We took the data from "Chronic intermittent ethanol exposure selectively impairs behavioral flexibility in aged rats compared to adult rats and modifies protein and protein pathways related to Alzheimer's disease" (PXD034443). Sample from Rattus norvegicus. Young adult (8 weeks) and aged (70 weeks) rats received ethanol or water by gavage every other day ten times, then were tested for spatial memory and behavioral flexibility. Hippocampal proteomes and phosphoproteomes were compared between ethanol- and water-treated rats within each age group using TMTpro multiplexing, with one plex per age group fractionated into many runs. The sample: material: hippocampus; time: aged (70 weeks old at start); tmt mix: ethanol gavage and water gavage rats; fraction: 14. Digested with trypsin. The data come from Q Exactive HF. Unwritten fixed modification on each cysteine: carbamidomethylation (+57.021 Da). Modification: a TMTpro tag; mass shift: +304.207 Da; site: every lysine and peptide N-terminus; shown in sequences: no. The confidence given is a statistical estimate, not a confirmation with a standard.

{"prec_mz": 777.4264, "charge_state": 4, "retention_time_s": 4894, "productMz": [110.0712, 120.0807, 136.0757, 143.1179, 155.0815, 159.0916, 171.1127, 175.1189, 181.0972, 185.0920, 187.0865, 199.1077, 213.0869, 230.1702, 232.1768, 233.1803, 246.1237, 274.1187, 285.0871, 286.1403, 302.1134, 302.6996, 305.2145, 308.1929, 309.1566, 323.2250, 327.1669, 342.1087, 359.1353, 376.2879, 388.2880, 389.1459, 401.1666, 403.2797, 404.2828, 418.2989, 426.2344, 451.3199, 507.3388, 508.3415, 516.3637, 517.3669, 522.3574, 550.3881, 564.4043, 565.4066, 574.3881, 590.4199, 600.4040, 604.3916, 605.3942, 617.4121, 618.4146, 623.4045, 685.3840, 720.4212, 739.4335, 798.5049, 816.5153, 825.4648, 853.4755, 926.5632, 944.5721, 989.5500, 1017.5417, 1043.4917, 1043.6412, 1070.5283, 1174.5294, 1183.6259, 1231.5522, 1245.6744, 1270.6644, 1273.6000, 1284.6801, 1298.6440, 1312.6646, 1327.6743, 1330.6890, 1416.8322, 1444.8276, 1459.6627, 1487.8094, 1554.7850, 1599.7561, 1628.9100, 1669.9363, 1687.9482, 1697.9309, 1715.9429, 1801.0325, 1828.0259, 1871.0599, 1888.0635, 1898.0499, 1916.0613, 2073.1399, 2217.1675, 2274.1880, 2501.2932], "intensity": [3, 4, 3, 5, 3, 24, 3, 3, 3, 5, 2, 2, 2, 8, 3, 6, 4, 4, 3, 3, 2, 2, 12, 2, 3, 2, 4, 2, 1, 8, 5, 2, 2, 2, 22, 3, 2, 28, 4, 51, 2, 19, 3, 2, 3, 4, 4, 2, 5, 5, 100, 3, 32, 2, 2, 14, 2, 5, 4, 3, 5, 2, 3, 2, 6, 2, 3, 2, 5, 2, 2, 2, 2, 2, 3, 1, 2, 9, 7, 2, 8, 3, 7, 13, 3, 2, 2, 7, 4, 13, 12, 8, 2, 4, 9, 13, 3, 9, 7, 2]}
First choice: VLTPTQVMNRPSSISWDGLDPGK
Assignment confidence: almost certain
Molecular formula: C125[13C]14H226N32[15N]4O41S; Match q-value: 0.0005; Protein match: Phosphatidylethanolamine-binding protein 1 (Pebp1, P31044); Organism: Rattus norvegicus; Residues whose order the peaks leave open: P4-T5, M8-R10, P11-S12, I14-S15, W16-D17
Fragment ions: 143.12 is internal GL-CO, 155.08 is internal PG, 159.09 is W immonium, 171.11 is internal GL, 181.10 is internal TP-H2O, 185.09 is internal PS, 199.11 is internal TP, 213.09 is internal DP, 246.12 is internal SW-CO, 274.12 is internal SW, 286.14 is internal DGL, 302.11 is internal WD, 305.21 is tag ion, 309.16 is internal PTQ-H2O, 327.17 is internal PTQ, 359.14 is internal WDG, 376.29 is a1, 389.15 is internal SWD, 401.17 is internal DGLD, 404.28 is b1, 426.23 is internal PTQV, 451.32 is y1, 508.34 is y2, 517.37 is b2, 590.42 is a3, 600.40 is b3-H2O, 605.39 is y3, 618.41 is b3, 720.42 is y4, 798.50 is b5-H2O, 816.52 is b5, 926.56 is b6-H2O, 944.57 is b6, 1043.64 is b7, 1416.83 is a10, 1444.83 is b10, 1628.91 is b12, 1687.95 is a13, 1697.93 is b13-H2O, 1715.94 is b13, 1888.06 is a15, 1898.05 is b15-H2O, 1916.06 is b15, 2217.17 is b17, 2274.19 is b18